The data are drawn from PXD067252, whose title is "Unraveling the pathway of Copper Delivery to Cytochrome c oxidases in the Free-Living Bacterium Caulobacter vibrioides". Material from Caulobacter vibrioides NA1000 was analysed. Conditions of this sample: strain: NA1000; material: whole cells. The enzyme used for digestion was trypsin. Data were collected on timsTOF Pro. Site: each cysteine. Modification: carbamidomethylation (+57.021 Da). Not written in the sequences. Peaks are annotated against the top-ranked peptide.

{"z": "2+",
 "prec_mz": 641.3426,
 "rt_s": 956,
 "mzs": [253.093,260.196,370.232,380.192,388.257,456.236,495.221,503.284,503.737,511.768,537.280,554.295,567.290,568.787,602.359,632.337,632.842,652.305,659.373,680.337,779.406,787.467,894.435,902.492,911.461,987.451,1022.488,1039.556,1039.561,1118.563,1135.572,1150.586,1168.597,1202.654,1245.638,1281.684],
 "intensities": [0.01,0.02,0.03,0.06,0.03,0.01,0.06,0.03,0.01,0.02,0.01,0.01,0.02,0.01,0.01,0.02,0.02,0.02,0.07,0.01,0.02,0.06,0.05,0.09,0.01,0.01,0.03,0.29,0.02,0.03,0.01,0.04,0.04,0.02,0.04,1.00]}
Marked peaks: {"y2 +LK": 260.196, "y3 +Q": 388.257, "y4 +D": 503.284, "y5 +V": 602.359, "y6 +G": 659.373, "y7 +K": 787.467, "y8 +D": 902.492, "y9 +H": 1039.556, "y10 +E": 1168.597, "b3 +LEH": 380.192, "b4 +D": 495.221, "b6 +KG": 680.337, "b7 +V": 779.406, "b8 +D": 894.435, "b9 +Q": 1022.488, "b10 +L": 1135.572, "y9-NH3^2": 511.768, "y10-H2O": 1150.586, "b10-NH3": 1118.563, "prec-H2O^2": 632.337, "prec": 1281.684, "internal HD": 253.093, "prec-H2O^2 isotope": 632.842}
First choice: LEHDKGVDQLK (prob. 99%)
Monoisotopic mass: 1280.6725 Da
Intensity explained: 90%
Backbone bonds with an ion: 10 of 10
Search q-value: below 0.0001
Source protein: GT1-family glycosyltransferase (CCNA_00469, A0A0H3C3T2)
Residues: 233-243
Organism: Caulobacter vibrioides